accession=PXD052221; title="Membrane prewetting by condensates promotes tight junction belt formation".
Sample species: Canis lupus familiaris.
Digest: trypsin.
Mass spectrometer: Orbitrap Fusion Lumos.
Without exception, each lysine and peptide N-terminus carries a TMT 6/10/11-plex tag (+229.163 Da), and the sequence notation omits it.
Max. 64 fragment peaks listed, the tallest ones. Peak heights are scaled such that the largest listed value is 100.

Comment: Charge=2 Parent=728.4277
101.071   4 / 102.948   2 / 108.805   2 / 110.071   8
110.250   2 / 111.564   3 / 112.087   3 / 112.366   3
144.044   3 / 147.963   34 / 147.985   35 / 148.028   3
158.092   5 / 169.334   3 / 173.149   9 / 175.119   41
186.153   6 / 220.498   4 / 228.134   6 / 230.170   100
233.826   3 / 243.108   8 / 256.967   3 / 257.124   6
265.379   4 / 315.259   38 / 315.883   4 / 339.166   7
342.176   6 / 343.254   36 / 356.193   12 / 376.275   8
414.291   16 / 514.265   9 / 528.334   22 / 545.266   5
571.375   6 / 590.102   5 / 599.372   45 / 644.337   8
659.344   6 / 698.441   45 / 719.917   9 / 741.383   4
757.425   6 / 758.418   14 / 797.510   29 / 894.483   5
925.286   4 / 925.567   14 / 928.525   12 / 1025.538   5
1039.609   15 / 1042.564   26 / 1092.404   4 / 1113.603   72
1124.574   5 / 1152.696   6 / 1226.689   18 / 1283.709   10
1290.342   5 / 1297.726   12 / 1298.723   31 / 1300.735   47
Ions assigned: tag ion (230.170) | y10 (1113.603) | b4 (599.372) | b5 (698.441) | y1 (175.119) | a1 (315.259) | b1 (343.254) | b6 (797.510) | y9 (1042.564) | b3 (528.334) | b2 (414.291) | b8 (1039.609) | y6 (758.418) | b7 (925.567) | y8 (928.525) | QNL internal (356.193) | y4-17 (514.265) | parent-17(2+) (719.917) | QN internal (243.108) | a4 (571.375) | VQ internal (228.134) | ANA internal (257.124) | VQN internal (342.176) | b9 (1152.696) | y5 (659.344) | y9-17 (1025.538) | y1-17 (158.092) | y6-17 (741.383) | imm. Q (101.071) | imm. R-17 (112.087)
Potential peptides: {"IANAVVQNLER": "confident, 99%"}
Mods: only the fixed ones
Molecular formula: C60[13C]4H111N18[15N]O19
Backbone bonds with an ion: 10 of 10
Measured neutral mass: 1454.841 Da